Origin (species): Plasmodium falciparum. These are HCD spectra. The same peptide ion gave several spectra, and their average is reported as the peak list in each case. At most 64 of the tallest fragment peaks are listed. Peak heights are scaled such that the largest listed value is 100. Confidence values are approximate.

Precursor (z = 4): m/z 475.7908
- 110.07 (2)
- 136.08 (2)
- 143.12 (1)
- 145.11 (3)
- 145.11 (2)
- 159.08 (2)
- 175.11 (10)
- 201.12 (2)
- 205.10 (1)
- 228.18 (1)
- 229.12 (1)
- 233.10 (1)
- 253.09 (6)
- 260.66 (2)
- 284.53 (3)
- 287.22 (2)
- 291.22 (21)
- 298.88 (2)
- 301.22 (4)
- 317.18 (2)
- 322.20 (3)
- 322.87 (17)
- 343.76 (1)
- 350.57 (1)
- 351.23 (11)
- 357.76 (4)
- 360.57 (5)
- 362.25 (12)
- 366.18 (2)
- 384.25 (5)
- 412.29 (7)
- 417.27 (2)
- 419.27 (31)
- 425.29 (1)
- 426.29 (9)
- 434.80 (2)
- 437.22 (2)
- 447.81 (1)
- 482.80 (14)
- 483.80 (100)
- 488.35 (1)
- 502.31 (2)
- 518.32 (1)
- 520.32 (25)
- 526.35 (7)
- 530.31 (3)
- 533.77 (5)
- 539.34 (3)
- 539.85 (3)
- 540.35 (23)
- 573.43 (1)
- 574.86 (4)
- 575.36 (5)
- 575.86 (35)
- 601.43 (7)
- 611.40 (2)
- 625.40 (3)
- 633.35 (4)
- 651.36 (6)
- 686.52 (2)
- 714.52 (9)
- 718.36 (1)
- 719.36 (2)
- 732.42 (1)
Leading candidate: (+144.10)-K(+144.10)ALIHDIAVMTGAK(+144.10), secure
Elemental formula: C77[13C]9H150N21[15N]3O21S
Share of listed intensity explained: 79%
Assigned peaks:
291.22  y(1)
362.25  y(2)
419.27  y(3)
520.32  y(4)
260.66  y(4)^2
651.36  y(5)
488.35  b(2)
601.43  b(3)
301.22  b(3)^2
714.52  b(4)
357.76  b(4)^2
426.29  b(5)^2
284.53  b(5)^3
483.80  b(6)^2
322.87  b(6)^3
540.35  b(7)^2
360.57  b(7)^3
575.86  b(8)^2
384.25  b(8)^3
625.40  b(9)^2
417.27  b(9)^3
502.31  y(4)-H2O
633.35  y(5)-H2O
317.18  y(5)-H2O^2
732.42  y(6)-H2O
573.43  a(3)
686.52  a(4)
159.08  int TG
201.12  int DI-CO
205.10  int MT-CO
229.12  int DI
233.10  int MT
253.09  int HD
366.18  int IHD
437.22  int HDIA
110.07  immonium H
145.11  whole tag